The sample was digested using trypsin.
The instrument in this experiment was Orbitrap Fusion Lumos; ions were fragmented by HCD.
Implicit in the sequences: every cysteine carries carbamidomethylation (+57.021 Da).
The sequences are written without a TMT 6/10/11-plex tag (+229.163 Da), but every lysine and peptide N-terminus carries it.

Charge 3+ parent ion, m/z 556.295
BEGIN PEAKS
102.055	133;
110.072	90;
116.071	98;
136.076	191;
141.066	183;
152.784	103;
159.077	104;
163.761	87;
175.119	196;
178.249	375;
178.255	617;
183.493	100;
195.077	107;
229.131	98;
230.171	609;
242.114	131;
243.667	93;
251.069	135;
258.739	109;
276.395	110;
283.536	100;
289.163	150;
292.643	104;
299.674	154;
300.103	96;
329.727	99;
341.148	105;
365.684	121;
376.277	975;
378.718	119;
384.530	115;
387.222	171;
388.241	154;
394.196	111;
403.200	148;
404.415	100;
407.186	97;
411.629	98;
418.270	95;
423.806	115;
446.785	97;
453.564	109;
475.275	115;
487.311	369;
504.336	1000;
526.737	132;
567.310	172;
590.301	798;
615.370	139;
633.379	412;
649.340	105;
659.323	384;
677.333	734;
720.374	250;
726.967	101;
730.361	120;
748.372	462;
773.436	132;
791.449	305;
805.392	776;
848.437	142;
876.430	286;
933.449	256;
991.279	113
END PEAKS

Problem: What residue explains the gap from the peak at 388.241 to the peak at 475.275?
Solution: Peak-to-peak difference 87.034; matches serine (S), residue mass 87.032.

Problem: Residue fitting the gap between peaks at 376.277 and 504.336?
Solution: The interval measures 128.059 and matches glutamine (Q), residue mass 128.059.

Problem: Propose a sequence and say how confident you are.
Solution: ASSDSAGAGTEQK [99%]

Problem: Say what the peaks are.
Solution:
imm E	102.055
internal-SA-H2O	141.066
internal-SA	159.077
intact tag	230.171
y1	376.277
y5-H2O++	387.222
b2	388.241
b3	475.275
y2-NH3	487.311
y2	504.336
b4	590.301
y3-H2O	615.370
y3	633.379
a5	649.340
b5-H2O	659.323
b5	677.333
a6	720.374
b6-H2O	730.361
b6	748.372
y5-H2O	773.436
y5	791.449
b7	805.392
a8	848.437
b8	876.430
b9	933.449

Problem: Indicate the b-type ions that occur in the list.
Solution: b2, b3, b4, b5, b6, b7, b8 and b9.

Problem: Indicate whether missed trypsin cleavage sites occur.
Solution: Count: 0.

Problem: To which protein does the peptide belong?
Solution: TRAP dicarboxylate transporter, DctP subunit (Dhaf_4633, B8FXN3), residues 28 to 40.

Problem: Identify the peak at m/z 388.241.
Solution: The peak at m/z 388.241 belongs to b2, i.e. the first 2 residues (AS), charge 1+.